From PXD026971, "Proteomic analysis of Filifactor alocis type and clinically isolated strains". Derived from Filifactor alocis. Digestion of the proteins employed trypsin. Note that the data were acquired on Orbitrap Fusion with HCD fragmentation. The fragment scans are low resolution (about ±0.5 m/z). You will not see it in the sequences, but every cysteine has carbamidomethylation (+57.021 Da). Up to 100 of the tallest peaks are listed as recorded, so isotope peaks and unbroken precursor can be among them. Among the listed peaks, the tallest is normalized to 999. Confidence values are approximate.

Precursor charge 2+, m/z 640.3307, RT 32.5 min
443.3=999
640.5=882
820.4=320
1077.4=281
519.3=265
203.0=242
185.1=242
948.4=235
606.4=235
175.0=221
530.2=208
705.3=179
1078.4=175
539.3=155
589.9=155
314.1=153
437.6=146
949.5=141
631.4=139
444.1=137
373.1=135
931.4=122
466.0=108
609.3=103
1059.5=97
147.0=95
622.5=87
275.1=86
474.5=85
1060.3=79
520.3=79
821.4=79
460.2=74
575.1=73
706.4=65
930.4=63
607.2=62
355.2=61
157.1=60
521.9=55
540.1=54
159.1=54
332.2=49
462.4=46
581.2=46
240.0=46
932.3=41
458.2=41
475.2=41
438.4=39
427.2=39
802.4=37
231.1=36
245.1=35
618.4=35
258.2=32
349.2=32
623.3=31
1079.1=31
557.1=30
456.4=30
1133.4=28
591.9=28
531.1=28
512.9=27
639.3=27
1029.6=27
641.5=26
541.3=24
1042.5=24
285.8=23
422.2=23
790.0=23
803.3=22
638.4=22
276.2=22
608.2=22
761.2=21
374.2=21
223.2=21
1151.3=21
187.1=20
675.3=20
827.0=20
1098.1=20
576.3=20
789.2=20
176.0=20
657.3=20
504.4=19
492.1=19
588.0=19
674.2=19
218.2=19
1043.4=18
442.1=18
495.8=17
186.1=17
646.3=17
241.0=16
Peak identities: 147.0 [y1], 175.0 [a2], 185.1 [b2-H2O], 203.0 [b2], 258.2 [y2-NH3], 275.1 [y2], 314.1 [b3-H2O], 332.2 [b3], 422.2 [y3], 442.1 [b4-H2O], 460.2 [b4], 519.3 [y4], 520.3 [y4 isotope], 530.2 [y9-H2O^2+], 539.3 [y9^2+], 557.1 [b5-H2O], 575.1 [b5], 576.3 [b5 isotope], 589.9 [y10^2+], 606.4 [y5], 607.2 [y5 isotope], 631.4 [precursor-H2O^2+], 674.2 [b6], 705.3 [y6], 706.4 [y6 isotope], 761.2 [b7], 802.4 [y7-H2O], 820.4 [y7], 821.4 [y7 isotope], 930.4 [y8-H2O], 931.4 [y8-NH3], 932.3 [y8-NH3 isotope], 948.4 [y8], 949.5 [y8 isotope], 1059.5 [y9-H2O], 1060.3 [y9-H2O isotope], 1077.4 [y9], 1078.4 [y9 isotope], 1133.4 [b10]
Ranking:
#1 TTEQDVSPFKK 99%
Calculated mass: 1278.6456 Da | Precursor error: +1.0 ppm | Intensity explained: 52% | Bonds covered: 10 of 10 | Protein match: PRC-barrel domain-containing protein (HMPREF0389_00412, D6GS56) | Residues: 159-169 | Taxon: Filifactor alocis